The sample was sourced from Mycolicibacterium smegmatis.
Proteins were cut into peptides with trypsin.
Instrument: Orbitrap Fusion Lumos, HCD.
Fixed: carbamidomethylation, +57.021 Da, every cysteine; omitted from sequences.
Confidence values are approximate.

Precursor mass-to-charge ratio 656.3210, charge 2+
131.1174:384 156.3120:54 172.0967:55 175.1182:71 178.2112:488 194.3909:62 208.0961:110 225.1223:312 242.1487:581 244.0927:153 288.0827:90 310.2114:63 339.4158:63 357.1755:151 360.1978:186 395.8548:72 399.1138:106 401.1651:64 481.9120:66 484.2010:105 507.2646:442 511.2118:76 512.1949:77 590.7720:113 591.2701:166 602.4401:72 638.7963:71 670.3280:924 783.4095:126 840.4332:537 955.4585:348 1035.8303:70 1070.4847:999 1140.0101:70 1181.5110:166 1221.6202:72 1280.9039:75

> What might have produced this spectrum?
LQDDGLYFQGR
Confidence in the match: very high, 99%

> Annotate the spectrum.
175.12,y1
225.12,b2-NH3
242.15,b2
244.09,int. QD
288.08,int. DDG
357.18,b3
360.20,y3
401.17,int. DDGL
507.26,y4
511.21,b5-H2O
512.19,b5-NH3
590.77,y10-H2O²⁺
670.33,y5
783.41,y6
840.43,y7
955.46,y8
1070.48,y9
1181.51,y10-NH3

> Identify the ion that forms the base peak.
m/z: 1070.4847 | Ion: y9 | Description: the last 9 residues (DDGLYFQGR), charge 1+

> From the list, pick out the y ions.
y1, y3, y4, y5, y6, y7, y8 and y9.

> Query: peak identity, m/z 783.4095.
m/z 783.4095 = y6; the last 6 residues (LYFQGR), charge 1+.

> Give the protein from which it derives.
Non-ribosomal peptide synthase (MSMEI_5978, I7GFG5), residues 388 to 398.